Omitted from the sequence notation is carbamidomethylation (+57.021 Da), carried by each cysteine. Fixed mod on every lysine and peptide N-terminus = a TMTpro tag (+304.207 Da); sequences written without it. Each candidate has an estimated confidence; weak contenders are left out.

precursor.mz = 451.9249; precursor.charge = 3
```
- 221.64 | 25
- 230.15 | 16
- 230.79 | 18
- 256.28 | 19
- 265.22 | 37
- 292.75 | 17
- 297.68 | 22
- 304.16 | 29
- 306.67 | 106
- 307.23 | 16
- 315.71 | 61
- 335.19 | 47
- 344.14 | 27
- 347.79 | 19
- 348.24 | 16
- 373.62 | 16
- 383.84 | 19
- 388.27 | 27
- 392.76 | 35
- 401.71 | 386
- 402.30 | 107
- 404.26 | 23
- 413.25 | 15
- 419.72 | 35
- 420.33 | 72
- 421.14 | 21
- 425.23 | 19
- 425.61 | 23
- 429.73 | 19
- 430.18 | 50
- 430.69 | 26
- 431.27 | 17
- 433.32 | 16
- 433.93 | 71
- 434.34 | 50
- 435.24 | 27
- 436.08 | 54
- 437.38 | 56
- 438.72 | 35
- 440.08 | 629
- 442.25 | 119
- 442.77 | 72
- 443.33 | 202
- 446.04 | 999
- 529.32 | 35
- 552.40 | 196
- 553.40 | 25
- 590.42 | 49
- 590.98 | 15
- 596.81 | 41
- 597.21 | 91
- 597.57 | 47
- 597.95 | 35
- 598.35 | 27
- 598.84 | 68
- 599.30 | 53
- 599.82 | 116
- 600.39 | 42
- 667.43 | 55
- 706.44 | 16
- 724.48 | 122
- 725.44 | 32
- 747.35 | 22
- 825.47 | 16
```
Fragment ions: [(552.40, "y(2)"), (667.43, "y(3)"), (724.48, "y(4)"), (825.47, "y(5)"), (442.25, "b(1)"), (529.32, "b(2)"), (265.22, "b(2)^2+"), (401.71, "b(5)^2+"), (434.34, "y(1)-NH3"), (306.67, "b(3)-H2O^2+"), (443.33, "b(6)-H2O^2+"), (446.04, "precursor-H2O^3+"), (553.40, "y(2) M+1"), (725.44, "y(4) M+1")]
Sequence: HSTGDTK
Assignment confidence: high
PTMs: only the fixed ones; Chemical formula: C45[13C]14H98N12[15N]4O19; Calculated mass: 1352.7545 Da; Backbone bonds with an ion: 5 of 6; From protein: Glutaminase kidney isoform, mitochondrial (GLS, O94925); Position in protein: 273-279; Measured neutral mass: 1352.753 Da

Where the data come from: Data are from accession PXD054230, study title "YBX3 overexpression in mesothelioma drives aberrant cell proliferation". Species: Homo sapiens. The sample: material: cultured cells; mixed conditions: mesothelioma patient-derived cell lines 7T, 8T, 13T and healthy primary control cells. The enzyme used for digestion was trypsin. Fragmentation: CID; instrument: Orbitrap Fusion Lumos. Expect fragment mass errors of up to 0.5 m/z.